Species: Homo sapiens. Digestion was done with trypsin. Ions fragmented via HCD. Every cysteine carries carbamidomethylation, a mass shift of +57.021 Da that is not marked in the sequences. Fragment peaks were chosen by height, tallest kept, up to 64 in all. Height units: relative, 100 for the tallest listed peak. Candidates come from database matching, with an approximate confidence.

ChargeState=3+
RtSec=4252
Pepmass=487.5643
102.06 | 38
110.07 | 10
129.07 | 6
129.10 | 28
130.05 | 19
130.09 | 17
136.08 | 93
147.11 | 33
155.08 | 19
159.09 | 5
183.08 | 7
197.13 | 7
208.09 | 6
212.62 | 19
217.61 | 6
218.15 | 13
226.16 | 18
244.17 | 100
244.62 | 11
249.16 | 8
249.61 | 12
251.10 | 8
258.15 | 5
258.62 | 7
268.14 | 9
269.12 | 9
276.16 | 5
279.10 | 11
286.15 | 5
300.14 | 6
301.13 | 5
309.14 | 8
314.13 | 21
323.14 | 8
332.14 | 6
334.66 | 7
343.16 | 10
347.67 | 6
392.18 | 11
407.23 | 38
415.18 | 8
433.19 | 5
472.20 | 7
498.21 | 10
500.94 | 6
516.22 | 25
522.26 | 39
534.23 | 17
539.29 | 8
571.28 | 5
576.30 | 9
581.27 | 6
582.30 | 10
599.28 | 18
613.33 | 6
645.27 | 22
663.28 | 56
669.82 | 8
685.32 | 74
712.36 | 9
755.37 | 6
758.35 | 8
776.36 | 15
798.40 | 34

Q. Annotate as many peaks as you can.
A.
- a1, 102.06
- y1-H2O, 129.10
- y1-NH3, 130.09
- imm(Y), 136.08
- y1, 147.11
- b3-H2O++, 208.09
- y2-H2O, 226.16
- y2, 244.17
- int YD-CO, 251.10
- b4-H2O++, 258.62
- b2-H2O, 268.14
- b2-NH3, 269.12
- int YD, 279.10
- b2, 286.15
- b5-H2O++, 323.14
- b5++, 332.14
- y5++, 343.16
- int LYD, 392.18
- y3, 407.23
- b3-H2O, 415.18
- b3, 433.19
- b4-H2O, 516.22
- y4, 522.26
- b4, 534.23
- b5-CH4SO, 599.28
- b5-H2O, 645.27
- b5, 663.28
- y5, 685.32
- b6-CH4SO, 712.36
- b6-H2O, 758.35
- b6, 776.36
- y6, 798.40

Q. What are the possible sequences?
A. ERM[Oxidation]TELYDYPK
Match confidence: confident

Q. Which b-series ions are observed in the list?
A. b2, b3, b4, b5 and b6.